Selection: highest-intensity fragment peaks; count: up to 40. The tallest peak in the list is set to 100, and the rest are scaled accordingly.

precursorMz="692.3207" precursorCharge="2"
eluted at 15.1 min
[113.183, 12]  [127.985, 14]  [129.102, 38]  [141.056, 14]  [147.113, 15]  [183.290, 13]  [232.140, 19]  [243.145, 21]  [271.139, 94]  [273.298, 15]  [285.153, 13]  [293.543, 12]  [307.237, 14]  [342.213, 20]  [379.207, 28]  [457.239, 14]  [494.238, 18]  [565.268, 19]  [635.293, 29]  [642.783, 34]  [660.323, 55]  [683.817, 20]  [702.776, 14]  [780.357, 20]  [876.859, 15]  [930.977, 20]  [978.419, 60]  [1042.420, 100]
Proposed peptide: VK(+114.04)DM(+15.99)SQADFGR, 0.99
PTMs: a diglycine remnant of ubiquitin on K2 and oxidation on M4; Formula: C56H90N18O21S; Bonds covered: 8 of 10; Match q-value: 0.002; Residues whose order the peaks leave open: S5-Q6, G10-R11
Peak labels: 232.140 = y2; 342.213 = b2; 379.207 = y3; 457.239 = b3; 494.238 = y4; 565.268 = y5; 642.783 = y10²⁺; 660.323 = precursor-CH4SO²⁺; 780.357 = y7; 978.419 = y9-CH4SO; 1042.420 = y9

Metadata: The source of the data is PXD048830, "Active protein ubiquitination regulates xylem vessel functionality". Organism: Arabidopsis thaliana. Conditions of this sample: material: seedling; treatment: dexamethasone (DEX); dose: 10 uM; time: 6 h; medium: Murashige and Skoog medium; extract: ubiquitin remnant (K-ε-GG) peptide immunoprecipitation. Proteins were digested with trypsin. Spectra were acquired by HCD fragmentation; the instrument was Q Exactive Plus.